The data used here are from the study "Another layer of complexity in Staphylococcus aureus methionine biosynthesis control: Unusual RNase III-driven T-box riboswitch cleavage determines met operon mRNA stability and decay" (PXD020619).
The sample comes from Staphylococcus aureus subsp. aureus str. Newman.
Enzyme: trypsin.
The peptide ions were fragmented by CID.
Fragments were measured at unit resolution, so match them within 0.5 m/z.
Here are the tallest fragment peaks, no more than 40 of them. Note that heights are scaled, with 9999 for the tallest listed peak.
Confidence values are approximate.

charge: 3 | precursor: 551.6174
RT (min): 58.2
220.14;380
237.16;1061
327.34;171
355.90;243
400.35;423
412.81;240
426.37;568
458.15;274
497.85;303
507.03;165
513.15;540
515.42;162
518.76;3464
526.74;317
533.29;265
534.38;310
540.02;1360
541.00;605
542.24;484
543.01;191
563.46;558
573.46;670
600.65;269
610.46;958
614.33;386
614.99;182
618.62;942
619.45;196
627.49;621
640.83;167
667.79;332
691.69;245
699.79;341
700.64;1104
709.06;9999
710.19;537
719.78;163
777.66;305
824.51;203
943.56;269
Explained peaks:
mz,ion
237.16,b2
355.90,y6 2+
400.35,b3
412.81,y7 2+
426.37,y4
497.85,y9 2+
518.76,y13 3+
563.46,y10 2+
573.46,y5
614.33,b10 2+
618.62,y11-H2O 2+
627.49,y11 2+
700.64,y12-NH3 2+
709.06,y12 2+
777.66,y13 2+
824.51,y7
943.56,b8
Leading candidate: VHYQMGLNHFVAAR(+10)
Conf.: firm
Modifications: a heavy SILAC label on R14
Chemical formula: C68[13C]6H111N19[15N]4O18S
Theoretical neutral mass: 1651.8281 Da
Precursor mass error: +1.4 ppm
Explained intensity: 71%
Bonds covered: 9 of 13
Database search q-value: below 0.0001
Source protein: Putative aldehyde dehydrogenase (SAV2122, Q99SD6)
Location: 102-115
Precursor neutral mass: 1651.830 Da
Residues whose order the peaks leave open: G6-L7, V11-R14